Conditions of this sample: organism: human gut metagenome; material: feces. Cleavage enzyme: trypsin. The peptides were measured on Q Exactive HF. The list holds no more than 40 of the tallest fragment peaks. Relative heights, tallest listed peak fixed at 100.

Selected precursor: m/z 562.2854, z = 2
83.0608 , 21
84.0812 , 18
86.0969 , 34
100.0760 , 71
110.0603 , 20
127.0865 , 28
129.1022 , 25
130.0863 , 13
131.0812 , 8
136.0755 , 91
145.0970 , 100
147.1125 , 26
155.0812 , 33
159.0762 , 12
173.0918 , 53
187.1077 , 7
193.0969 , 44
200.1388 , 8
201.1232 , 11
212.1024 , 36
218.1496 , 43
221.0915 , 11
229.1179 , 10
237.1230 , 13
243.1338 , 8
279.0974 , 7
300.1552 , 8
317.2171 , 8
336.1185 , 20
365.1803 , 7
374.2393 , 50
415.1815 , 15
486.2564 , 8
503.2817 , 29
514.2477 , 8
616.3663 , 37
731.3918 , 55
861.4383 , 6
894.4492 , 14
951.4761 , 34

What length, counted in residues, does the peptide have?
The peptide is 11 residues long.

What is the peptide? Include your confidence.
ATGYDLEGVAK
Confidence: confident, 99%

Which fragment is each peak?
| m/z | ion |
|---|---|
| 147.1125 | y(1) |
| 218.1496 | y(2) |
| 317.2171 | y(3) |
| 374.2393 | y(4) |
| 503.2817 | y(5) |
| 616.3663 | y(6) |
| 731.3918 | y(7) |
| 894.4492 | y(8) |
| 951.4761 | y(9) |
| 173.0918 | b(2) |
| 129.1022 | y(1)-H2O |
| 130.0863 | y(1)-NH3 |
| 200.1388 | y(2)-H2O |
| 201.1232 | y(2)-NH3 |
| 486.2564 | y(5)-NH3 |
| 155.0812 | b(2)-H2O |
| 212.1024 | b(3)-H2O |
| 145.0970 | a(2) |
| 131.0812 | int. TG-CO |
| 159.0762 | int. TG |
| 193.0969 | int. GY-CO |
| 221.0915 | int. GY |
| 229.1179 | int. DL |
| 243.1338 | int. LE |
| 279.0974 | int. YD |
| 300.1552 | int. LEG |
| 336.1185 | int. GYD |
| 415.1815 | int. DLEG |
| 84.0812 | K-NH3 immonium |
| 86.0969 | L/I immonium |
| 136.0755 | Y immonium |